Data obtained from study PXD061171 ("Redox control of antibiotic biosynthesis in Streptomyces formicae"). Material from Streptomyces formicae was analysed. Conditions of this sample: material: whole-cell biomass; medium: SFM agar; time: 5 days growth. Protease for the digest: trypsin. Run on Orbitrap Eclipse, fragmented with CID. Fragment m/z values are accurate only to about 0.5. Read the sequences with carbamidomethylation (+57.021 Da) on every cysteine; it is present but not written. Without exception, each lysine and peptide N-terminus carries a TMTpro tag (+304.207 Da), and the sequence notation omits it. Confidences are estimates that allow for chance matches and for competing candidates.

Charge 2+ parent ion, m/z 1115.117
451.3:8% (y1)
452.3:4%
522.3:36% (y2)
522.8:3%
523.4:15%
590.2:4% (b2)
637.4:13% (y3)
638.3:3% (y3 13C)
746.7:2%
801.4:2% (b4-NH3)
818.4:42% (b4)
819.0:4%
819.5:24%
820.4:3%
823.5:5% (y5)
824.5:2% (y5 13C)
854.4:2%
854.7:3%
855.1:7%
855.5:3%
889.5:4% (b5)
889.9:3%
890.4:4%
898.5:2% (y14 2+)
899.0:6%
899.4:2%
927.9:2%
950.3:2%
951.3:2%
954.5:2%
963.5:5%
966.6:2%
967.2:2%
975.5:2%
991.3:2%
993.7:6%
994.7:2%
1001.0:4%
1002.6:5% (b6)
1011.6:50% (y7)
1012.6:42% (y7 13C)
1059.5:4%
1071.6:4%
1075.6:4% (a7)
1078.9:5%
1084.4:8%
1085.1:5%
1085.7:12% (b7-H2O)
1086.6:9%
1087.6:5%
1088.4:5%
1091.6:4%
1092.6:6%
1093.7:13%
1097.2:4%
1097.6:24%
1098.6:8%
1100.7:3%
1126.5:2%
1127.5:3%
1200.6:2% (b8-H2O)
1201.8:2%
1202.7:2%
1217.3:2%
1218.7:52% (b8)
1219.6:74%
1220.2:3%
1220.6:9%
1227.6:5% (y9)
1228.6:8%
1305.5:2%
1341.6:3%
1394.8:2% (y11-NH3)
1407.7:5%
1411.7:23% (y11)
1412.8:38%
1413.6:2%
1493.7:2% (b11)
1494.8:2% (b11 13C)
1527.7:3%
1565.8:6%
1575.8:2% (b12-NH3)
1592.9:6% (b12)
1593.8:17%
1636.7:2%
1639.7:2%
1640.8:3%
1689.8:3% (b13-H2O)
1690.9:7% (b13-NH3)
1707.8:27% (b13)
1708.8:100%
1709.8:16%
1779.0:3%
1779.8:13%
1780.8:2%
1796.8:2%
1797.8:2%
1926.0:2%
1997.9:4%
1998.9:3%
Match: ERLDALTDSTSVDAK
Reliability: near certain, 99%
Modifications: only the fixed ones | Formula: C82[13C]14H163N21[15N]4O34 | Explained intensity: 40% | Protein match: ATP synthase subunit delta (atpH, A0A291QG59) | Protein positions: 16-30 | Species: Streptomyces formicae | Observed mass: 2228.219 Da | Stretches of unproven order: L3-D4, T7-D8, S9-T10